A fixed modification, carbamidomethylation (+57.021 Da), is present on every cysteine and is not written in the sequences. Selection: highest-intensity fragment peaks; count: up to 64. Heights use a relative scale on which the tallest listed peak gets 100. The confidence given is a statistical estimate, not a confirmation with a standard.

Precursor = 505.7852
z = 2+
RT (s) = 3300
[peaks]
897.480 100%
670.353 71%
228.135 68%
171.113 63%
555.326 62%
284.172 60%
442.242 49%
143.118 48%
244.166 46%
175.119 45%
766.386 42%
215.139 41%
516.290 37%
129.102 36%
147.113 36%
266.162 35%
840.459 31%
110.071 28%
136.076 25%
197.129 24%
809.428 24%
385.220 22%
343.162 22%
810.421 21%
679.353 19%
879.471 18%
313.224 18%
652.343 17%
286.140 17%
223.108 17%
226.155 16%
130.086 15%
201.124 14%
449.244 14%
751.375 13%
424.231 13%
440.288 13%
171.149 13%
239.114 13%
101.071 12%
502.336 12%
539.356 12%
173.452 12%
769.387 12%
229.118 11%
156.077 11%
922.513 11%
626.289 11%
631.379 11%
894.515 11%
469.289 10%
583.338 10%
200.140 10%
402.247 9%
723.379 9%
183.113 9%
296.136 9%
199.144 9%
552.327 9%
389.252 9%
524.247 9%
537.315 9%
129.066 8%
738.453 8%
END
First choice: LGGLDLGTHK
ID confidence: firm, 99%
Modified residues: none
Molecular formula: C44H75N13O14
Intensity explained: 59%
Fragment ions:
110.071  imm. H
129.102  y1-H2O
130.086  y1-NH3
143.118  a2
147.113  y1
171.113  b2
200.140  a3
201.124  internal LD-CO
228.135  b3
229.118  internal LD
239.114  internal TH
266.162  y2-H2O
284.172  y2
286.140  internal GLD
296.136  internal GTH
343.162  internal GGLD
385.220  y3
424.231  y4-H2O
442.242  y4
449.244  y9²⁺
537.315  y5-H2O
555.326  y5
652.343  y6-H2O
670.353  y6
840.459  y8
879.471  y9-H2O
897.480  y9

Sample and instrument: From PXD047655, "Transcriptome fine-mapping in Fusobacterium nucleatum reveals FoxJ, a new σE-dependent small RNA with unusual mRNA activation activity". Sample: Fusobacterium nucleatum subsp. nucleatum ATCC 23726. Conditions of this sample: strain: ATCC 23726; material: cells; genome: NZ_CP028109.1. Peptides were produced with trypsin as the protease. The peptide ions were fragmented by HCD; the mass spectrometer was Orbitrap Fusion.